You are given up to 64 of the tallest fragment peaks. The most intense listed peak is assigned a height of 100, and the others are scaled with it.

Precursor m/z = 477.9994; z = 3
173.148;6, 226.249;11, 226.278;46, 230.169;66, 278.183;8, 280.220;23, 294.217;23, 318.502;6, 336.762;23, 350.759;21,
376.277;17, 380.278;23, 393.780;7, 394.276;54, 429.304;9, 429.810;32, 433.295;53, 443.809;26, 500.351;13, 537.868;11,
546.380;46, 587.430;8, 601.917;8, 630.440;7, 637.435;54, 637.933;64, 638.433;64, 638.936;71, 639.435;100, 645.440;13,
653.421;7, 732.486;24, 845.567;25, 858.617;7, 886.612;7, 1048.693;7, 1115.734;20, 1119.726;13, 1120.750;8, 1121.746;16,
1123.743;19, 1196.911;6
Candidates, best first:
  [+229.1629]-K[+229.1629]LSVLGK[+229.1629] 0.50
  [+229.1629]-K[+229.1629]ISVLGK[+229.1629] 0.50
Marked peaks (top candidate): tag ion 230.169, b3^2+ 394.276, y2 433.295, y3 546.380, b4^2+ 443.809, y6 845.567, y5 732.486, b1^2+ 294.217, b2^2+ 350.759, y1 376.277, b5^2+ 500.351, y4 645.440, b1 587.430, b4 886.612, a4 858.617

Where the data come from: Taxonomy: Homo sapiens. The sample: strain: SaOS-2; material: osteosarcoma cells; tmt mix: MST4 overexpression and empty vector control, three replicates each. Proteins were cut into peptides with trypsin. Fragmentation was carried out by HCD, with Orbitrap Fusion as the instrument.